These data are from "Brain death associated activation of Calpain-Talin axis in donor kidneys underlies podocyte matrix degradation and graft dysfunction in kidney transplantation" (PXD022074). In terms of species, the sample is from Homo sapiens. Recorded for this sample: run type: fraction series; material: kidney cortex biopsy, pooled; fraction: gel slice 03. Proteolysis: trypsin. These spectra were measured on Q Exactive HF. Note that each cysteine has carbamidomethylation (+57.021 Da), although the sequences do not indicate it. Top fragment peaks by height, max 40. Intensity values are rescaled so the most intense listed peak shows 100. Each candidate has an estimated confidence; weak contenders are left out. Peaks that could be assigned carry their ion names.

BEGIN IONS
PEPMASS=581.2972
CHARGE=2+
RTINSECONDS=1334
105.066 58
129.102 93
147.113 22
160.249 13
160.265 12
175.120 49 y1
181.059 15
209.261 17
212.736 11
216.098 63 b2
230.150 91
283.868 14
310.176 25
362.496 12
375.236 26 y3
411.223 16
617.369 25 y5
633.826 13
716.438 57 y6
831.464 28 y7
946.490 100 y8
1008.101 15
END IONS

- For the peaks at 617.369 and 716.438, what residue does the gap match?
  The gap comes to 99.069. The residue that fits is valine (V), residue mass 99.068.

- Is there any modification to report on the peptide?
  No, none.

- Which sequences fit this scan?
  SQDDVNKISR, 99%

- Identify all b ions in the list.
  b2.

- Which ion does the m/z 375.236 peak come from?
  m/z 375.236 is assigned as y3, that is, the last 3 residues (ISR), charge 1+.

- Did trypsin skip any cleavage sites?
  1, namely after K7.

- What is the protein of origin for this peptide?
  Collagen alpha-1(XIV) chain (COL14A1, Q05707), residues 1146 to 1155.